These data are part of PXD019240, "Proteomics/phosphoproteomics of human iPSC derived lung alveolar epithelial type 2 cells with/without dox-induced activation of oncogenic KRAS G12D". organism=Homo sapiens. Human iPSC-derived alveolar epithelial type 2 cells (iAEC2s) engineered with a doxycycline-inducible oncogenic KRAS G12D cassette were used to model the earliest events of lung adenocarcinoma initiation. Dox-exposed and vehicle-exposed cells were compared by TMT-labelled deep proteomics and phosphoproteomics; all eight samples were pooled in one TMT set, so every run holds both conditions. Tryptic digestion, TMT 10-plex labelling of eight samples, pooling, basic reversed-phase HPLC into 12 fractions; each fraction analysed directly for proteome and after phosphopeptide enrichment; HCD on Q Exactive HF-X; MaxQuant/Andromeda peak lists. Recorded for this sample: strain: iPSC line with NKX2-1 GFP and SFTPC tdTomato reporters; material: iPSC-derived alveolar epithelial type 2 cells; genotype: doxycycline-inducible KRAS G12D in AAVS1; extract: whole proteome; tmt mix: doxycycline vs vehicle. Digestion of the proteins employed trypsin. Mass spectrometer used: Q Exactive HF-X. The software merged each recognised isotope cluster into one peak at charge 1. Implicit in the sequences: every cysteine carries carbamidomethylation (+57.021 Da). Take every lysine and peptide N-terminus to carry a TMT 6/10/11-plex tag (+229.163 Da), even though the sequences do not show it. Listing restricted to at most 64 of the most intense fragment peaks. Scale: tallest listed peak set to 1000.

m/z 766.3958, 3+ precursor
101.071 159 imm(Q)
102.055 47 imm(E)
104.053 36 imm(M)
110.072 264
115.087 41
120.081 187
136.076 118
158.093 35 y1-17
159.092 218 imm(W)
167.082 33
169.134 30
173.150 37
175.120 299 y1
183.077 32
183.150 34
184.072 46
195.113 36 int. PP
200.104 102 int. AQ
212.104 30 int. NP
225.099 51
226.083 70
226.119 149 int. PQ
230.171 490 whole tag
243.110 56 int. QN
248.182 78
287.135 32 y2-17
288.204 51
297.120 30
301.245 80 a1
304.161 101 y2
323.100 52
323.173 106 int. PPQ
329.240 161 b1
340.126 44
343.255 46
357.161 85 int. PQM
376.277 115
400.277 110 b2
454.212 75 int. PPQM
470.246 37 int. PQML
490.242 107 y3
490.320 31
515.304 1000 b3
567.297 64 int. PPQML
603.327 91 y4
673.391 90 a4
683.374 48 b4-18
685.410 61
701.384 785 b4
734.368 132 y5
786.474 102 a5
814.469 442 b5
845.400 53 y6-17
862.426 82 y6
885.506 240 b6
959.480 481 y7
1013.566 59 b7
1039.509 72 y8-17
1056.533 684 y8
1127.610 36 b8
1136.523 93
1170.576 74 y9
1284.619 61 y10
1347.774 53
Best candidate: VADWLAQNNPPQMLWER, very strong, 99%
Molecular formula: C101[13C]4H158N27[15N]O28S | Error: +1.3 ppm | Explained intensity: 82% | Backbone bonds with an ion: 16 of 16 | Organism: Homo sapiens | Precursor neutral mass: 2296.166 Da | Order not fixed by the main ion series: none